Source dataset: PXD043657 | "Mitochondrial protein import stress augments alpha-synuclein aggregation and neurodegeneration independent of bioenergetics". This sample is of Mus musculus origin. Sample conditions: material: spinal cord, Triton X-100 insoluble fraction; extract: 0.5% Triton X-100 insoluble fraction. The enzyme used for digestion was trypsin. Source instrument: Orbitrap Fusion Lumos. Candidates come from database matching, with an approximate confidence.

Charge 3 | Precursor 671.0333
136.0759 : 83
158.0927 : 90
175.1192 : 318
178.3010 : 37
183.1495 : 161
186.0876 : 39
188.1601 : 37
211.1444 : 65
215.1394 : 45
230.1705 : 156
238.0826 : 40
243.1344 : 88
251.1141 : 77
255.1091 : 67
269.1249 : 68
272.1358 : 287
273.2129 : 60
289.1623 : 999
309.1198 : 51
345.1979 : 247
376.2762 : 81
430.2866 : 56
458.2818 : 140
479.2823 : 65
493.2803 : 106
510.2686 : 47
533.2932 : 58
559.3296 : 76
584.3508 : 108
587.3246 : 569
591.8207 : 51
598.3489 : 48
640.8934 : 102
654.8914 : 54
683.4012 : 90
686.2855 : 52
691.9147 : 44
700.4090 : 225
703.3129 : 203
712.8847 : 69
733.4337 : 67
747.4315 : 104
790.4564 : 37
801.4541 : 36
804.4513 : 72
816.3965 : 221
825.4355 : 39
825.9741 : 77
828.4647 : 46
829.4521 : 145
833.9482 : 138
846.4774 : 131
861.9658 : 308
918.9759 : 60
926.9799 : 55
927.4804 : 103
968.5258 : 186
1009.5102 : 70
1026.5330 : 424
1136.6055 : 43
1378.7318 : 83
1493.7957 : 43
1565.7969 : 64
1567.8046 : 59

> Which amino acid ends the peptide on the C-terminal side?
That is arginine (R).

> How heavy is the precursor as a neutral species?
Using (m/z − 1.00728) × 3, the mass is 2010.078 Da.

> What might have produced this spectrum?
[TMT6plex]-DLEIERPILGQNDNR, high

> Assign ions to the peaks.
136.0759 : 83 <?>
158.0927 : 90 <y1-NH3>
175.1192 : 318 <y1>
178.3010 : 37 <?>
183.1495 : 161 <PI-CO internal>
186.0876 : 39 <GQ internal>
188.1601 : 37 <?>
211.1444 : 65 <PI internal>
215.1394 : 45 <LE-CO internal>
230.1705 : 156 <cleaved tag>
238.0826 : 40 <?>
243.1344 : 88 <LE internal>
251.1141 : 77 <?>
255.1091 : 67 <?>
269.1249 : 68 <?>
272.1358 : 287 <y2-NH3>
273.2129 : 60 <?>
289.1623 : 999 <y2>
309.1198 : 51 <?>
345.1979 : 247 <b1>
376.2762 : 81 <?>
430.2866 : 56 <a2>
458.2818 : 140 <b2>
479.2823 : 65 <?>
493.2803 : 106 <b6^2+>
510.2686 : 47 <?>
533.2932 : 58 <b7-NH3^2+>
559.3296 : 76 <a3>
584.3508 : 108 <?>
587.3246 : 569 <b3>
591.8207 : 51 <y10^2+>
598.3489 : 48 <b8^2+>
640.8934 : 102 <?>
654.8914 : 54 <b9^2+>
683.4012 : 90 <b10^2+>
686.2855 : 52 <y6-NH3>
691.9147 : 44 <?>
700.4090 : 225 <b4>
703.3129 : 203 <y6>
712.8847 : 69 <y12^2+>
733.4337 : 67 <?>
747.4315 : 104 <b11^2+>
790.4564 : 37 <?>
801.4541 : 36 <a5>
804.4513 : 72 <b12^2+>
816.3965 : 221 <y7>
825.4355 : 39 <y14-NH3^2+>
825.9741 : 77 <?>
828.4647 : 46 <?>
829.4521 : 145 <b5>
833.9482 : 138 <y14^2+>
846.4774 : 131 <?>
861.9658 : 308 <b13^2+>
918.9759 : 60 <?>
926.9799 : 55 <?>
927.4804 : 103 <?>
968.5258 : 186 <b6-NH3>
1009.5102 : 70 <y9-NH3>
1026.5330 : 424 <y9>
1136.6055 : 43 <?>
1378.7318 : 83 <?>
1493.7957 : 43 <?>
1565.7969 : 64 <?>
1567.8046 : 59 <?>

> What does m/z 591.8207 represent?
m/z 591.8207 represents y10^2+, namely the last 10 residues (RPILGQNDNR), charge 2+.

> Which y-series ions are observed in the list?
y1, y2, y6, y7, y9, y10, y12 and y14.

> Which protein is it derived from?
Protein NDRG3 (Ndrg3, Q9QYF9), residues 234 to 248.